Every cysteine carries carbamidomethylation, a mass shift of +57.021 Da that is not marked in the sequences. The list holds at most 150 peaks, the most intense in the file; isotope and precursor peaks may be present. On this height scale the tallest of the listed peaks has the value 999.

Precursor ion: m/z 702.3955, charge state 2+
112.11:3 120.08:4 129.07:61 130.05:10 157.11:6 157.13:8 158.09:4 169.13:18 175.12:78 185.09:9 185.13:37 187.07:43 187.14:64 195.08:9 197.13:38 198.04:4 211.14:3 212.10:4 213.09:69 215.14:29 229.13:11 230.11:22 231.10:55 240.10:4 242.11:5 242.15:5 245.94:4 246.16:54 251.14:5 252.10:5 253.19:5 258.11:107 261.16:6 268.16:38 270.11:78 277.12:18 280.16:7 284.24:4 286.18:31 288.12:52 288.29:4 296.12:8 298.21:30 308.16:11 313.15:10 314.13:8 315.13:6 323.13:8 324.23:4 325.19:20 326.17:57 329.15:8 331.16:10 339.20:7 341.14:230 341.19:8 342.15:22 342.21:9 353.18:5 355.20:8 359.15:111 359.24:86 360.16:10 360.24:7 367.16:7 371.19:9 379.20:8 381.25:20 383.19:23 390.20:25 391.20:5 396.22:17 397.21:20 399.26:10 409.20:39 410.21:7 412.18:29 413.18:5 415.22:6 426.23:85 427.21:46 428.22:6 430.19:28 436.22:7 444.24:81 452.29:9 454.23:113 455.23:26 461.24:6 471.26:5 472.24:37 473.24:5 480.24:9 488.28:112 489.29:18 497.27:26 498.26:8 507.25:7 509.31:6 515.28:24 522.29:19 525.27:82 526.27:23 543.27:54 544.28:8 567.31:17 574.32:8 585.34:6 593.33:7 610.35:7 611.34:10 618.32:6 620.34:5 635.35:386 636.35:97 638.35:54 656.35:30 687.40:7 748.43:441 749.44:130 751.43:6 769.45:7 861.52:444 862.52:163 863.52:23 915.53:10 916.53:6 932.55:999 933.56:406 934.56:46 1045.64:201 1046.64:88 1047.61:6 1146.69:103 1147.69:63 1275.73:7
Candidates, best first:
- AGETIALLFELAR | very strong
PTMs: none | Formula: C64H106N16O19 | Monoisotopic mass: 1402.7820 Da | Mass error: -4.0 ppm | Share of listed intensity explained: 88% | Bonds covered: 11 of 12 | Protein's organism: Homo sapiens
Fragment ions: 120.08 (immonium F); 129.07 (b_2); 157.11 (y_1-H2O); 157.13 (int IA-CO); 158.09 (y_1-NH3); 175.12 (y_1); 185.13 (int IA); 187.07 (int GE); 187.14 (int TI-CO); 197.13 (int TI-H2O); 213.09 (int ET-H2O); 215.14 (int TI); 229.13 (y_2-NH3); 230.11 (a_3); 231.10 (int ET); 240.10 (b_3-H2O); 246.16 (y_2); 258.11 (b_3); 261.16 (int LF); 268.16 (int TIA-H2O); 270.11 (int GET-H2O); 277.12 (int FE); 286.18 (int TIA); 288.12 (int GET); 298.21 (int IAL); 331.16 (a_4); 341.14 (b_4-H2O); 342.15 (b_4-H2O isotope); 342.21 (y_3-NH3); 359.15 (b_4); 359.24 (y_3); 360.16 (b_4 isotope); 360.24 (y_3 isotope); 390.20 (int LFE); 399.26 (int TIAL); 415.22 (int ETIA); 444.24 (a_5); 454.23 (b_5-H2O); 455.23 (b_5-H2O isotope); 471.26 (y_4-NH3); 472.24 (b_5); 473.24 (b_5 isotope); 488.28 (y_4); 489.29 (y_4 isotope); 515.28 (a_6); 525.27 (b_6-H2O); 526.27 (b_6-H2O isotope); 543.27 (b_6); 544.28 (b_6 isotope); 618.32 (y_5-NH3); 635.35 (y_5); 636.35 (y_5 isotope); 638.35 (b_7-H2O); 656.35 (b_7); 748.43 (y_6); 749.44 (y_6 isotope); 751.43 (b_8-H2O); 861.52 (y_7); 862.52 (y_7 isotope); 863.52 (y_7 2nd isotope); 915.53 (y_8-NH3); 916.53 (y_8-NH3 isotope); 932.55 (y_8); 933.56 (y_8 isotope); 934.56 (y_8 2nd isotope); 1045.64 (y_9); 1046.64 (y_9 isotope); 1146.69 (y_10); 1147.69 (y_10 isotope); 1275.73 (y_11)

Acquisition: Organism: Homo sapiens. Fragment ions were generated by HCD.